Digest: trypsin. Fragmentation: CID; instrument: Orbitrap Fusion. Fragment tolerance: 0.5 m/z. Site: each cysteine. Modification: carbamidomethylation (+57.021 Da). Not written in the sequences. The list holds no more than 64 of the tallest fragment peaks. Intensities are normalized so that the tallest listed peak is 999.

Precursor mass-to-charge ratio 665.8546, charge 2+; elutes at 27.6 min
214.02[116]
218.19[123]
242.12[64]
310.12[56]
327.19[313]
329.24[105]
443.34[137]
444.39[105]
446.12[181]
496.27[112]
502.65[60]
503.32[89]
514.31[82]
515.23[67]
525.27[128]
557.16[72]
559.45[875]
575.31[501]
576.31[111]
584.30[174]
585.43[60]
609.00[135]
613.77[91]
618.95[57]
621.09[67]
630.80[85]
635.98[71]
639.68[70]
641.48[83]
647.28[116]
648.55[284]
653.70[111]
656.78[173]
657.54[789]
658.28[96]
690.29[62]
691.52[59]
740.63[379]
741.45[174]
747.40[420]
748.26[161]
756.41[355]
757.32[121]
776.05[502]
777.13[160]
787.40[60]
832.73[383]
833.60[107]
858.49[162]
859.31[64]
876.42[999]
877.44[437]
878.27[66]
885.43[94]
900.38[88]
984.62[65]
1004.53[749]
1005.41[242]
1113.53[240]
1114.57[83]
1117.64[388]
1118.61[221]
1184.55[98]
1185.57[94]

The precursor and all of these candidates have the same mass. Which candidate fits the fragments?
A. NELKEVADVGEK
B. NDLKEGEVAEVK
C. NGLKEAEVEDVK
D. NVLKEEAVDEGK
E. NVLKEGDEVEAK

It's E: NVLKEGDEVEAK.

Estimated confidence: firm
Peak annotations:
m/z 214.02: b2
m/z 218.19: y2
m/z 310.12: b3-NH3
m/z 327.19: b3
m/z 329.24: y3-H2O
m/z 443.34: b8 2+
m/z 502.65: y9 2+
m/z 559.45: y10 2+
m/z 575.31: y5
m/z 576.31: y5 13C
m/z 584.30: b5
m/z 585.43: b5 13C
m/z 609.00: y11 2+
m/z 641.48: b6
m/z 656.78: prec-H2O 2+
m/z 690.29: y6
m/z 747.40: y7
m/z 748.26: y7 13C
m/z 756.41: b7
m/z 757.32: b7 13C
m/z 876.42: y8
m/z 877.44: y8 13C
m/z 885.43: b8
m/z 984.62: b9
m/z 1004.53: y9
m/z 1005.41: y9 13C
m/z 1113.53: b10
m/z 1114.57: b10 13C
m/z 1117.64: y10
m/z 1118.61: y10 13C
m/z 1184.55: b11